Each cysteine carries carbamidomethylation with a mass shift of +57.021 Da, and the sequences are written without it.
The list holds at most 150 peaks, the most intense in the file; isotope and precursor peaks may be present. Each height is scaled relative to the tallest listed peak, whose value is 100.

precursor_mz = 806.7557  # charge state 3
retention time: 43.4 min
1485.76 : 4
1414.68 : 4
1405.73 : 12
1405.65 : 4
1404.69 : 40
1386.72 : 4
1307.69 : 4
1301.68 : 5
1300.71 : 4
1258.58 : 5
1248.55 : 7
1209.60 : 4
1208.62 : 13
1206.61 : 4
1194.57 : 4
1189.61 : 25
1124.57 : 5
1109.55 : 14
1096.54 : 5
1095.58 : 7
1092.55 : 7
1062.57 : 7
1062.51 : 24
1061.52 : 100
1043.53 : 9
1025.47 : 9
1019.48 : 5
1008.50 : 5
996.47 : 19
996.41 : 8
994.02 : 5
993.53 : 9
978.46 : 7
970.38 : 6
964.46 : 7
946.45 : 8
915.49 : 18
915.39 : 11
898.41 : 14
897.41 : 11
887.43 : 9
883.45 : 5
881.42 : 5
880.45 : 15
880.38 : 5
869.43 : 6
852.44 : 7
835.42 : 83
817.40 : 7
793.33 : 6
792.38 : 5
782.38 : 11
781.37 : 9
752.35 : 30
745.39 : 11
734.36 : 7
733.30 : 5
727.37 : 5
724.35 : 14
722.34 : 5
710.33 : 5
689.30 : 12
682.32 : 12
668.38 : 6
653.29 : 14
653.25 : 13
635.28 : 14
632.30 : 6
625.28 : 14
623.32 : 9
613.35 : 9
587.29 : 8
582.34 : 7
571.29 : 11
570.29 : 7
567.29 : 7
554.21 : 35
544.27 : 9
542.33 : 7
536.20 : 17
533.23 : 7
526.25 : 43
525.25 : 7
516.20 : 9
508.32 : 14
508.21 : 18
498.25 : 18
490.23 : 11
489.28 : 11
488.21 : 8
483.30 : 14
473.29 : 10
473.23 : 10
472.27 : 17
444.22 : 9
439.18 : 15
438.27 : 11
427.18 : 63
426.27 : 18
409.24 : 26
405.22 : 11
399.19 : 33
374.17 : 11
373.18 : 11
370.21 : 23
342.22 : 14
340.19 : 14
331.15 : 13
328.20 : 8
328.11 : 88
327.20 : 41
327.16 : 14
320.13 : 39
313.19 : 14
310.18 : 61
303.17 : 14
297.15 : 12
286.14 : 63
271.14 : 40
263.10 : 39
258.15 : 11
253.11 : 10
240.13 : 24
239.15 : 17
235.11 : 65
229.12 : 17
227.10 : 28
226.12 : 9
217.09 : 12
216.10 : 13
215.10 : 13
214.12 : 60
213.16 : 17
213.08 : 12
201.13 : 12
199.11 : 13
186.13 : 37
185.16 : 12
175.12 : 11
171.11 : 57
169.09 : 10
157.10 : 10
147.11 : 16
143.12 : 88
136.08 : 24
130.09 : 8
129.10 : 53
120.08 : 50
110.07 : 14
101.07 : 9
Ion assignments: 120.08 F immonium, 130.09 y1-NH3, 136.08 Y immonium, 143.12 a2, 147.11 y1, 171.11 b2, 271.14 internal GVN, 286.14 b3, 303.17 y5-H2O²⁺, 310.18 y2, 313.19 internal VNV, 328.11 internal PDD, 409.24 y3, 426.27 internal VNVL, 427.18 internal PDDV, 439.18 internal PEPD, 490.23 b5, 508.32 y4, 526.25 internal PDDVV, 554.21 internal PEPDD, 571.29 b6-H2O, 817.40 y7-H2O, 835.42 y7, 915.49 b9, 946.45 y8-H2O, 964.46 y8, 993.53 y18²⁺, 1061.52 y9, 1062.51 y9 iso1, 1124.57 y20²⁺, 1189.61 y10, 1404.69 y12, 1485.76 y13-H2O
Shortlist:
  GLDFGVNVLVSQKPEPDDVVYK (confidence 0.99)
PTMs: none | Molecular formula: C110H172N26O35 | Precursor error: -1.1 ppm | Cleavages seen: 14 of 21 | From protein: Polymeric immunoglobulin receptor (PIGR, P01832) | Species: Oryctolagus cuniculus | Precursor neutral mass: 2417.245 Da | Residues whose order the peaks leave open: G1-L2, V6-L9, S11-Q12, P16-D18

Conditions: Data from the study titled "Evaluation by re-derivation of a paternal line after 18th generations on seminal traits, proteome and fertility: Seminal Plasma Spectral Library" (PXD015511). The biological material was derived from Oryctolagus cuniculus. Cleavage enzyme: trypsin. Run on TripleTOF 5600.